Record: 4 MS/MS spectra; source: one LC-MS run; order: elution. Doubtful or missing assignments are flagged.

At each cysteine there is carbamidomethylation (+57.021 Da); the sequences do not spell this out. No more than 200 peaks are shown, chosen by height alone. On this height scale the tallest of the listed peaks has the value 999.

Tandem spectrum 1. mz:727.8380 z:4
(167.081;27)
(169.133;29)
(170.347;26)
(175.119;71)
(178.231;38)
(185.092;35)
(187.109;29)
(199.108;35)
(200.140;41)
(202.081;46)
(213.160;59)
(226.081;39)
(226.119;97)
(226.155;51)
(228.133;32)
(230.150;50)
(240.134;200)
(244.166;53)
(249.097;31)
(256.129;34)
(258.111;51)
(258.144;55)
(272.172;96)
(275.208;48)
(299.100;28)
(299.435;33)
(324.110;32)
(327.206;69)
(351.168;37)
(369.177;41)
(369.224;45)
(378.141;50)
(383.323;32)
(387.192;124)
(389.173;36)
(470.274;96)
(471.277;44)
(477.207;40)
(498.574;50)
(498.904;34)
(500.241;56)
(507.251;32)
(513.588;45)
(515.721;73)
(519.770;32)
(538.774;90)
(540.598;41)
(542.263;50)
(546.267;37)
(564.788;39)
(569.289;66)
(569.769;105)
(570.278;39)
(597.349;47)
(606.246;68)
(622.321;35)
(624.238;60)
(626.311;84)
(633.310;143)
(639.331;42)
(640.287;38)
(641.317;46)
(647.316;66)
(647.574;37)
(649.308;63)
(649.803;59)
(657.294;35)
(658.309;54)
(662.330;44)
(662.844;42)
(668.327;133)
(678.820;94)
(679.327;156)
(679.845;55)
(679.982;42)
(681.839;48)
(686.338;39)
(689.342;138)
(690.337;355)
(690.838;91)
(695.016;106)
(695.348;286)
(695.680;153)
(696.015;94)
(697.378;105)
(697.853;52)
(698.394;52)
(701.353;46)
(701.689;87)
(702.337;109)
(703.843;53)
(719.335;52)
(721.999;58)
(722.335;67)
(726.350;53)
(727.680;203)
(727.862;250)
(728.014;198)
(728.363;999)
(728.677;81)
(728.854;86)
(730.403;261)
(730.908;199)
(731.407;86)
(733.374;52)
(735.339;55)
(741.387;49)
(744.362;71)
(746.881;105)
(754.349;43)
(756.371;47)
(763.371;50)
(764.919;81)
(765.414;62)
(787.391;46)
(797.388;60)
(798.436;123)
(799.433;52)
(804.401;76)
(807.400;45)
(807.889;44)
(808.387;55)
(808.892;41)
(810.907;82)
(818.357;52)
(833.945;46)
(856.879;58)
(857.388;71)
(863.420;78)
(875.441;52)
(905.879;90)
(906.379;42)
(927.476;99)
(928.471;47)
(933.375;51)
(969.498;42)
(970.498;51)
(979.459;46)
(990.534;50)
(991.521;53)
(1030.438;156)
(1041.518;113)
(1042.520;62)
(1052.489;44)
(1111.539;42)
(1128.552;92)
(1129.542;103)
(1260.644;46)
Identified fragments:
- y2, 275.208
- y7, 798.436
- y8, 927.476
- y9, 1041.518
- y10, 1128.552
- y12^2+, 662.844
- b2, 258.144
- b3, 387.192
- b2-18, 240.134
- b3-18, 369.177
- b3-18^2+, 185.092
- a2, 230.150
- y7 isotope, 799.433
- y9 isotope, 1042.520
ID: EKEPTKPLES[Phospho]PTS[Phospho]PVSNETTSSFKK (about even) / EKEPTKPLES[Phospho]PT[Phospho]SPVSNETTSSFKK (less likely) / EKEPT[Phospho]KPLES[Phospho]PTSPVSNETTSSFKK (less likely)
The peaks do not settle the modification site.

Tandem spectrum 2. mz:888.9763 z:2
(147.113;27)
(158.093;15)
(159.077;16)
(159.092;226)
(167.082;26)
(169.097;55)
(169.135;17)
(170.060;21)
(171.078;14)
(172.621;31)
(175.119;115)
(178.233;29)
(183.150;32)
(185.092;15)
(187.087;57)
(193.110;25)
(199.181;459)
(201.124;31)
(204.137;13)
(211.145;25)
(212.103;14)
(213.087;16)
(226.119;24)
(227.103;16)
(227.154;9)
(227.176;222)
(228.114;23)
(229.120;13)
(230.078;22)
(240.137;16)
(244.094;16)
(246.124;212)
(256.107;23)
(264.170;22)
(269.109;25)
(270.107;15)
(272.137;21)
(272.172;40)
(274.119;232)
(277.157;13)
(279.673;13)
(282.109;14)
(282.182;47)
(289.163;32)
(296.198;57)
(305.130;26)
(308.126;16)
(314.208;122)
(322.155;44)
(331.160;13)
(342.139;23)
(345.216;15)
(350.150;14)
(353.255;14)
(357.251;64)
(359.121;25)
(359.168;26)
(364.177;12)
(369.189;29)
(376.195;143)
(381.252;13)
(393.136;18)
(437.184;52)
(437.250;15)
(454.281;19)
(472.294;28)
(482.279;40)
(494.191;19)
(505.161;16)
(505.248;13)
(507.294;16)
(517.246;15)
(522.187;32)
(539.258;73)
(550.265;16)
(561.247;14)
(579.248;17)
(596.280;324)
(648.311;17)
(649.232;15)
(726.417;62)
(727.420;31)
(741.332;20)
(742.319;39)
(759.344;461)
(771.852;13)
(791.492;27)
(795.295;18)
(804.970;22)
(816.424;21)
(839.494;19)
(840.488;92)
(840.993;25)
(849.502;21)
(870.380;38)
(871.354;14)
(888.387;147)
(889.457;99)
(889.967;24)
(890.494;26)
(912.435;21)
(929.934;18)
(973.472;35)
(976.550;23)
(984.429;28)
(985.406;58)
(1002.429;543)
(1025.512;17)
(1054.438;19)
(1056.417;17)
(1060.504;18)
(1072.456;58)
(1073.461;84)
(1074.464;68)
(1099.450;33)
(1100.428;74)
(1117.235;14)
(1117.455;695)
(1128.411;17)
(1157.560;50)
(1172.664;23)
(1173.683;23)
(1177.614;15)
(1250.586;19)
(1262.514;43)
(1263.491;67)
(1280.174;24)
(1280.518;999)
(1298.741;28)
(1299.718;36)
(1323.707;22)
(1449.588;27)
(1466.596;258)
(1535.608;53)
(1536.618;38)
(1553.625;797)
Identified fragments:
- y1, 147.113
- y3, 357.251
- y7, 726.417
- y8, 839.494
- y9, 976.550
- y11, 1172.664
- b2, 169.097
- b3, 282.182
- b4, 381.252
- y13-98, 1298.741
- b3-18, 264.170
- b6-98, 507.294
- b9-98, 840.488
- a4, 353.255
- y7 isotope, 727.420
ID: APLVGS[Phospho]PVHLGPSQPLK (highly likely)
Intensity explained: 6%; Cleavages seen: 9 of 16; Species: Mus musculus

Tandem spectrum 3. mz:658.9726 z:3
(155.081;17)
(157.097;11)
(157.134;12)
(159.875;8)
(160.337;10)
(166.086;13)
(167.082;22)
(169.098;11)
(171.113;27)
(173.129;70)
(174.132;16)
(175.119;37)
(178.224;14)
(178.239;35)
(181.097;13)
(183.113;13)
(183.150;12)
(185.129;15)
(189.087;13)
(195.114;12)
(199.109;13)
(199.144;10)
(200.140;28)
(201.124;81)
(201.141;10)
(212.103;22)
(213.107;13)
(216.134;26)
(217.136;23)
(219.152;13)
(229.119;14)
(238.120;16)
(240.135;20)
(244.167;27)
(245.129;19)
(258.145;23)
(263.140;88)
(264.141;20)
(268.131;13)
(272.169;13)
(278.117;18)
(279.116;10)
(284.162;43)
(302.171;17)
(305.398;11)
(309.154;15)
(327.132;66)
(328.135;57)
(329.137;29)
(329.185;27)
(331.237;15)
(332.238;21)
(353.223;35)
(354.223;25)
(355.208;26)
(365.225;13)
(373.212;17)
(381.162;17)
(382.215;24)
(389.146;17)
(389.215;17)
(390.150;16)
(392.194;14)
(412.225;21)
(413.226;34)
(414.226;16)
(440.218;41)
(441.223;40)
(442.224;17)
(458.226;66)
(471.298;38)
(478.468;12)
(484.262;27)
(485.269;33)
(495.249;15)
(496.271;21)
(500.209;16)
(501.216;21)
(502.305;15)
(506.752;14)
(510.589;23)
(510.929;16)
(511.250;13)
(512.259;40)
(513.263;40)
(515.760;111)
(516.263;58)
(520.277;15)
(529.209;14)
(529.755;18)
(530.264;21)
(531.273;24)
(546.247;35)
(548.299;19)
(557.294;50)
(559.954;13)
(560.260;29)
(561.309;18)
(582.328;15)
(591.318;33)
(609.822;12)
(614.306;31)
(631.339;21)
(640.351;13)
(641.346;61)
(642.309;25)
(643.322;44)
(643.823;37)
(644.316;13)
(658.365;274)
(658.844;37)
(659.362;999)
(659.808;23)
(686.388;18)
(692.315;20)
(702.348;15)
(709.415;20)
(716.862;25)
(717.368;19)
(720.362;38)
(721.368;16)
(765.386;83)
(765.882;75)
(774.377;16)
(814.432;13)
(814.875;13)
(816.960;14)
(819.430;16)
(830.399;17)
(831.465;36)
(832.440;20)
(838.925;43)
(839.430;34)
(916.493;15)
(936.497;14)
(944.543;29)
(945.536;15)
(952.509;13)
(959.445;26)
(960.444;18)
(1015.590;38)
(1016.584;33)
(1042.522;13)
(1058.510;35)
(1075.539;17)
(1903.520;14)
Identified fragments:
- y1, 166.086
- y2, 263.140
- y4, 520.277
- y5, 591.318
- y6, 720.362
- y7, 819.430
- b2, 216.134
- b9^2+, 529.209
- y2-18, 245.129
- y6-18, 702.348
- b2-17, 199.109
- b9-98, 959.445
- b10-98, 1058.510
- b10-98^2+, 529.755
- y2 isotope, 264.141
- y6 isotope, 721.368
- b9-98 isotope, 960.444
ID: SKDTT[Phospho]DELSVVEAKEPF (less likely) / SKDT[Phospho]TDELSVVEAKEPF (less likely) / SKDTTDELS[Phospho]VVEAKEPF (less likely) / S[Phospho]KDTTDELSVVEAKEPF (less likely)
The peaks do not settle the modification site.

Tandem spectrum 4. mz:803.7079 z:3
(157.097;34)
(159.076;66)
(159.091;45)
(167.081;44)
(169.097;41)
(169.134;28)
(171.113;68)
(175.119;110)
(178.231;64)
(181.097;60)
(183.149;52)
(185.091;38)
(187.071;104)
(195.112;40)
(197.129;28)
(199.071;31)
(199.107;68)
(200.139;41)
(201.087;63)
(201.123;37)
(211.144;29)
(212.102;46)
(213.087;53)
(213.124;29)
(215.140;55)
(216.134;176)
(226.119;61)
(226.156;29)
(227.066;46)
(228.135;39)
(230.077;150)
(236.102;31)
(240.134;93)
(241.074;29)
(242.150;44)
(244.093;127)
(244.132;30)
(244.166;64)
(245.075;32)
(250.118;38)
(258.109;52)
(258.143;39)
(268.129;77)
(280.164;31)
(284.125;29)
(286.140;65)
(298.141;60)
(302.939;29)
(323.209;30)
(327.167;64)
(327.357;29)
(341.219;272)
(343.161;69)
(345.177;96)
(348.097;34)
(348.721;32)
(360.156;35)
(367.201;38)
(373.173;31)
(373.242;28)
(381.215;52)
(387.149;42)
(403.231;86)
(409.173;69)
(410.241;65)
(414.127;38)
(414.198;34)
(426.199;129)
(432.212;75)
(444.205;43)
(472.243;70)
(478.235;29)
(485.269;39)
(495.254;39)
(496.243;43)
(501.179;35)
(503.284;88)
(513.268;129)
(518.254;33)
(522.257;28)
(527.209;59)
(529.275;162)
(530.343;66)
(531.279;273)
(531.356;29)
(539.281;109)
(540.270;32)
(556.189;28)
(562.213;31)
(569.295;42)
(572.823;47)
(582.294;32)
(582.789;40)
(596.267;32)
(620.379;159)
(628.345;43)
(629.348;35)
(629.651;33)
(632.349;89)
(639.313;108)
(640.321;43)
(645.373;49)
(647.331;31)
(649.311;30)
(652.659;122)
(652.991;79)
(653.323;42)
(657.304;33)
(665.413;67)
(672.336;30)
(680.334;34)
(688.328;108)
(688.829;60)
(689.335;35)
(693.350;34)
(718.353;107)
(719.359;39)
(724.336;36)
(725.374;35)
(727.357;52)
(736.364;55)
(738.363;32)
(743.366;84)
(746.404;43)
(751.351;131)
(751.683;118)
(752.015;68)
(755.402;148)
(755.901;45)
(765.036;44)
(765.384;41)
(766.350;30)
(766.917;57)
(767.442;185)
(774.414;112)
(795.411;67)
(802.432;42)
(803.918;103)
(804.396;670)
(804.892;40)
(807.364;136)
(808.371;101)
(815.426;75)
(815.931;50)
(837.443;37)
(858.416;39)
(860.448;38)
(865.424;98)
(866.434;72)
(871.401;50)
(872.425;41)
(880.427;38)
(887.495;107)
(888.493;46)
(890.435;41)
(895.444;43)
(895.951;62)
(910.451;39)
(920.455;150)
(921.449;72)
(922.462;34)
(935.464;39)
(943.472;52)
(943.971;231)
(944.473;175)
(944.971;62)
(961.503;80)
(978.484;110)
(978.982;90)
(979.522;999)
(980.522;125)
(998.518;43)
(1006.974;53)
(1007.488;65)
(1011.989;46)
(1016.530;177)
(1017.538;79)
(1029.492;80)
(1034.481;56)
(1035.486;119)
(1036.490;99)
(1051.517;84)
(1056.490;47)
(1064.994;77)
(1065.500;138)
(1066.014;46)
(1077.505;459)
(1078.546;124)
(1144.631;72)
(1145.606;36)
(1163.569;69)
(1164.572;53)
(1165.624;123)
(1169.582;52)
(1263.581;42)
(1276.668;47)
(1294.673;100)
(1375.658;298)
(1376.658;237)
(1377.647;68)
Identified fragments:
- y1, 175.119
- y3, 403.231
- y4, 518.254
- y7, 807.364
- y8, 920.455
- y9, 1035.486
- y10, 1163.569
- y10^2+, 582.294
- y12, 1375.658
- y12^2+, 688.328
- b2, 211.144
- b3-98, 280.164
- b4-98, 367.201
- b6-98, 596.267
- b12-98, 1276.668
- a2, 183.149
- y12^2+ isotope, 688.829
- y12^2+ 2nd isotope, 689.335
- y7 isotope, 808.371
- y9 isotope, 1036.490
- y10 isotope, 1164.572
- y12 isotope, 1376.658
ID: LPS[Phospho]SDNLQVPDKDLGTMDVER (about even) / LPSS[Phospho]DNLQVPDKDLGTMDVER (about even)
The peaks do not settle the modification site.
Species: Mus musculus

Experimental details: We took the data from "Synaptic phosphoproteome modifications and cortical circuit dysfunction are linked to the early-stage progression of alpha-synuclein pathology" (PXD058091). Taxon: Mus musculus. Sample details: strain: C57; material: sensorimotor cortex homogenate; treatment: monomeric alpha-synuclein (control); time: 3 months post-injection; extract: phosphopeptide enrichment (PolyMAC). The protease used was trypsin. Instrument: Orbitrap Fusion Lumos (fragmentation by HCD).